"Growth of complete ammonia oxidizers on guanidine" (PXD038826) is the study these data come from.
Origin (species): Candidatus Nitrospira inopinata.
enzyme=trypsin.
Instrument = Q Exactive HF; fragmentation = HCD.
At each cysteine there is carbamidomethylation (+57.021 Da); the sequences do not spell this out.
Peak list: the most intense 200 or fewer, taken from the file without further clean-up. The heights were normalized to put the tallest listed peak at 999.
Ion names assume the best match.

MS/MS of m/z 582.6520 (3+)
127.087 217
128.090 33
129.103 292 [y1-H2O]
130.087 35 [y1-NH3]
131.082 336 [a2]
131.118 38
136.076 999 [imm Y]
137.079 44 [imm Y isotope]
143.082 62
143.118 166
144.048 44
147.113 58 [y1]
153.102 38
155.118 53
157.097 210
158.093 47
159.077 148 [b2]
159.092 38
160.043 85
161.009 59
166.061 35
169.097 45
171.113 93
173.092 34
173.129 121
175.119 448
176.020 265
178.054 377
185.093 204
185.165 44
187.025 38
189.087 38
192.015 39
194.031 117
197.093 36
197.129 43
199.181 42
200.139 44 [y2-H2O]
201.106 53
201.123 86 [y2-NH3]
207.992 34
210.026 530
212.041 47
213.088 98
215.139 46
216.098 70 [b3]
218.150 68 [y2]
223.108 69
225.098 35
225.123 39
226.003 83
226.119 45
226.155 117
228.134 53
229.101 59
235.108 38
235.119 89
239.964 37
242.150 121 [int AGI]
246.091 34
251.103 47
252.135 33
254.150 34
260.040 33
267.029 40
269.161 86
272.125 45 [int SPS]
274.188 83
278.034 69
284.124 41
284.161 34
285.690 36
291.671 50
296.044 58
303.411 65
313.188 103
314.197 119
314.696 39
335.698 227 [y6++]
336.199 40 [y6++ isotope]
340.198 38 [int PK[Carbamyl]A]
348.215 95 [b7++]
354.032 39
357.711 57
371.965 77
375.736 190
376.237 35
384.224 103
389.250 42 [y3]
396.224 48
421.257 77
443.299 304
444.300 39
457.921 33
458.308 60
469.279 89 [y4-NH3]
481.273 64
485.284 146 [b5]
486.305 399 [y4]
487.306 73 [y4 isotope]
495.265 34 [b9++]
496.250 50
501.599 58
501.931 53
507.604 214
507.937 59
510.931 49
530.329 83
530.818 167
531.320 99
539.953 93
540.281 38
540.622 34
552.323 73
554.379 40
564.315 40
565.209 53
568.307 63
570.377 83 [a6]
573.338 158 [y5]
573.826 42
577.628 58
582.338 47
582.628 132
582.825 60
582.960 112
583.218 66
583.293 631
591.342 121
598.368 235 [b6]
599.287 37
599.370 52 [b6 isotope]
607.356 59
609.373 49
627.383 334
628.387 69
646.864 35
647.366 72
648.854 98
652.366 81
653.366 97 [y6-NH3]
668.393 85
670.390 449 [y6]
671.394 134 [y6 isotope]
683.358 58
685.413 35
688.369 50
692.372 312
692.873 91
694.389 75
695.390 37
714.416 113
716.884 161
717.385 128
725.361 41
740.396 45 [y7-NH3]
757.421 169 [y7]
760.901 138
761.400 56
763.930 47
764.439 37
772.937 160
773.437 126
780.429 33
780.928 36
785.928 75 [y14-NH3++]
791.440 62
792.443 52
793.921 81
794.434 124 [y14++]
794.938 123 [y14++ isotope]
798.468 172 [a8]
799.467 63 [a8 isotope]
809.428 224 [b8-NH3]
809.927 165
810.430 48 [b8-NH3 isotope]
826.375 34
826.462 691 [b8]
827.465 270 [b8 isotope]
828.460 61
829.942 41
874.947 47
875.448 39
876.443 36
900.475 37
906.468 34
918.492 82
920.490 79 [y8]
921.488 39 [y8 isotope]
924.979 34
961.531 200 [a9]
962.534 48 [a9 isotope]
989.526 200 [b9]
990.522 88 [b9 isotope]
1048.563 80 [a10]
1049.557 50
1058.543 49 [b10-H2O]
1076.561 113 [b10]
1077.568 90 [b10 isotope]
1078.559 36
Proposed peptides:
  SAGIRIPMYSPSPK[Carbamyl]AK (confidence 90%)
Theoretical neutral mass: 1744.9294 Da; Mass error: +2.7 ppm; Backbone bonds with an ion: 13 of 15; Observed mass: 1744.934 Da